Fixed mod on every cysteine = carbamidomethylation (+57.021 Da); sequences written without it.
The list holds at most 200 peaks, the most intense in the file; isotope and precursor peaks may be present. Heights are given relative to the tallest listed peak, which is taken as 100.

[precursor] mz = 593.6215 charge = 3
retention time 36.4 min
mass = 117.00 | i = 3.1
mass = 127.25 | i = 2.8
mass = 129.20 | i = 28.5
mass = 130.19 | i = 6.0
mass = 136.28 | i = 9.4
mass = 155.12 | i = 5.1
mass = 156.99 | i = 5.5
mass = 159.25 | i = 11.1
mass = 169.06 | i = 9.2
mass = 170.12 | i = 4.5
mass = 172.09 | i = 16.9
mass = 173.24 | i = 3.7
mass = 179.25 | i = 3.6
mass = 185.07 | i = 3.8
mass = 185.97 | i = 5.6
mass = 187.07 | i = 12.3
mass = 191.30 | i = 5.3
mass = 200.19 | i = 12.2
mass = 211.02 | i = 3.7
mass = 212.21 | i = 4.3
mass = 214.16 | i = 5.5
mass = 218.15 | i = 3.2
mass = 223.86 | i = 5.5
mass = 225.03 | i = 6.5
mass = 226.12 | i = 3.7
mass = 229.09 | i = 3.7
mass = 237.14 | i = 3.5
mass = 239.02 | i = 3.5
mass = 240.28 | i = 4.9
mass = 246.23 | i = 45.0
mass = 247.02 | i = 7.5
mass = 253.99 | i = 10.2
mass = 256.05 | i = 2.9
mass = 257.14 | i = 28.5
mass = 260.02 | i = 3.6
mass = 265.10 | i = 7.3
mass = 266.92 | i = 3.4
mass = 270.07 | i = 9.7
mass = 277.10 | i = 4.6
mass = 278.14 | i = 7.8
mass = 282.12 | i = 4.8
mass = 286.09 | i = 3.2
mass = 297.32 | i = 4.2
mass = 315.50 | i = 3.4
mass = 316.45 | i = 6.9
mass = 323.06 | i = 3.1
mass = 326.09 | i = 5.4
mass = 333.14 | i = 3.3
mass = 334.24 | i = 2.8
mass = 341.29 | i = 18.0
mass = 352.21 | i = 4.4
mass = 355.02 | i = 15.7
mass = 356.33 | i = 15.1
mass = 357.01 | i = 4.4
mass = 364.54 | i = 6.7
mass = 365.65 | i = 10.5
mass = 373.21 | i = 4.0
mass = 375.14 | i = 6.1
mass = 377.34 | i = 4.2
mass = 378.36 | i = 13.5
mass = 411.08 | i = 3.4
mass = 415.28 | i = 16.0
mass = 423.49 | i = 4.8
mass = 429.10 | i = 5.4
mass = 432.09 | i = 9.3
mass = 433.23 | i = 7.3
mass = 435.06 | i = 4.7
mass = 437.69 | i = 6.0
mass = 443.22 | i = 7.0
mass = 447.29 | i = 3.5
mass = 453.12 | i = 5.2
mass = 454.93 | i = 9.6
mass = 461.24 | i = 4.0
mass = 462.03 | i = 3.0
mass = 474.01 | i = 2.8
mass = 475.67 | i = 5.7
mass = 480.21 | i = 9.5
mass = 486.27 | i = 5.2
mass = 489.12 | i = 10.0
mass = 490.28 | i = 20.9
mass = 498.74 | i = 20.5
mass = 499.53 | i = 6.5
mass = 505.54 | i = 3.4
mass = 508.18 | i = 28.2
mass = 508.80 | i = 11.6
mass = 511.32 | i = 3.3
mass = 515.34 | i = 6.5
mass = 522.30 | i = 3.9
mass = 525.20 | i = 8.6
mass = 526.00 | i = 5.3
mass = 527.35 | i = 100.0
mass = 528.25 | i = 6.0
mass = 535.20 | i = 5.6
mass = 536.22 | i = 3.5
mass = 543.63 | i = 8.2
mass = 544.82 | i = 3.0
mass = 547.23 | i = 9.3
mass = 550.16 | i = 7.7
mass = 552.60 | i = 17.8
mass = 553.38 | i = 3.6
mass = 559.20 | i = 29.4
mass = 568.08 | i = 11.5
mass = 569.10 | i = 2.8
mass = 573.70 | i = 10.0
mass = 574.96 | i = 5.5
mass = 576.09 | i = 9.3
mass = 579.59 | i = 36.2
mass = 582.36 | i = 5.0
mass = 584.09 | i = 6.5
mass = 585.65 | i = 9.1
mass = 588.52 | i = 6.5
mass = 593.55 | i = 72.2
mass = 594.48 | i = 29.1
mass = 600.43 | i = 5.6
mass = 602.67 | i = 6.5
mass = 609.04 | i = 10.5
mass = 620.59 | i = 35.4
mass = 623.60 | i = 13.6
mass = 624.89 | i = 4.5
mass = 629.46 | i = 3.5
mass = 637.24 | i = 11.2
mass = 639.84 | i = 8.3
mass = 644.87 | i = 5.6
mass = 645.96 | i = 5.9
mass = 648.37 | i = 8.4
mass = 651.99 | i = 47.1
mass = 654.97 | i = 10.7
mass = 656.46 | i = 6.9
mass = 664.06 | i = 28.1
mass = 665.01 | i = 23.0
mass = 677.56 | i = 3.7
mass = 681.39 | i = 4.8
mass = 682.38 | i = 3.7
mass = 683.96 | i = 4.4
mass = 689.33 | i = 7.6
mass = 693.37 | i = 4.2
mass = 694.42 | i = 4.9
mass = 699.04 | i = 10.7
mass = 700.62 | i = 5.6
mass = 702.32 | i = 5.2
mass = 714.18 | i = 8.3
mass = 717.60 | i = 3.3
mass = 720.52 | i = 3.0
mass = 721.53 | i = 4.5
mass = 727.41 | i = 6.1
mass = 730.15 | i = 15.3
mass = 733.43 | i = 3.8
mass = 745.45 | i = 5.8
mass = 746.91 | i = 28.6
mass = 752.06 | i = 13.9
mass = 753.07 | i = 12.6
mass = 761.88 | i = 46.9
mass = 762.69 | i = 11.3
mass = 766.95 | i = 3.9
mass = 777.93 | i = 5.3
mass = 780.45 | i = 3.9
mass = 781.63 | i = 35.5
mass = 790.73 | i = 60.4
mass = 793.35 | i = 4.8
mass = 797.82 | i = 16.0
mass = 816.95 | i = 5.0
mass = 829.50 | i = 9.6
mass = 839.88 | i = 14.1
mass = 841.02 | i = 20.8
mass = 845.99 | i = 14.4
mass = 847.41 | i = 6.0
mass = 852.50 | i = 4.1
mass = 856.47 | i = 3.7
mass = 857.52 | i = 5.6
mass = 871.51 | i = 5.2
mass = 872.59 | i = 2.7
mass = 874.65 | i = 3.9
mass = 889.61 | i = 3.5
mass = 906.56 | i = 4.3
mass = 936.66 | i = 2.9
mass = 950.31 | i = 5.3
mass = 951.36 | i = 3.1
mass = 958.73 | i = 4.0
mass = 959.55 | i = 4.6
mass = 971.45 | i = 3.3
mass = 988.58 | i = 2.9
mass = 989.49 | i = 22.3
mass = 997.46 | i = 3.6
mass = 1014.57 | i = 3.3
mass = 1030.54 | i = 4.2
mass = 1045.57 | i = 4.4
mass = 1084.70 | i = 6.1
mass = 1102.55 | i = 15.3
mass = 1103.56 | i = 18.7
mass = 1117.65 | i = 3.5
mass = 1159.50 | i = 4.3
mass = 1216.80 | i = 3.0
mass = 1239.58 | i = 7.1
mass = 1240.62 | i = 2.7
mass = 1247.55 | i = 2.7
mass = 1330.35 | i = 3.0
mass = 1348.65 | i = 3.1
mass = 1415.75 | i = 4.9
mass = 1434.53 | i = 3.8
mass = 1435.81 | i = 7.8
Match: [Carbamyl]-GVGPVSHGSEVHTDVMK
Posterior probability: 0.85
Could also be: something else, probability 0.15
Modified residues: carbamylation on the N-terminus | Elemental formula: C74H119N23O26S | Bonds covered: 11 of 16 | From protein: Sulfate adenylyltransferase subunit 2 (cysD, A9W4X2) | Location: 106-122 | Precursor neutral mass: 1777.843 Da | Residues the ladder does not order: P4-V5, H12-V15, M16-K17
Labelled peaks: y1-H2O+ or b3++ (129.20); a2+ (172.09); b2+ (200.19); b3+ (257.14); y2+ (278.14); y6++ (365.65); y7++ (415.28); y8++ (480.21); b11++ (525.20); y15+++ (527.35); y11++ (620.59); y12-H2O++ (654.97); y12++ (664.06); y6+ (730.15); y14++ (761.88); y15-H2O++ (781.63); y15++ (790.73); y7+ (829.50); y16++ (839.88); y9+ (1045.57); y10+ (1102.55); y11+ (1239.58); y11+ 13C (1240.62)

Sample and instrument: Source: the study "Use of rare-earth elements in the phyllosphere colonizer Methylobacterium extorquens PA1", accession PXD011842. Sample organism: Methylorubrum extorquens PA1. Conditions of this sample: strain: PA1; material: bacterial cells. The sample was digested using trypsin. Note that the data were acquired on Orbitrap Fusion with HCD fragmentation. The fragment scans are low resolution (about ±0.5 m/z).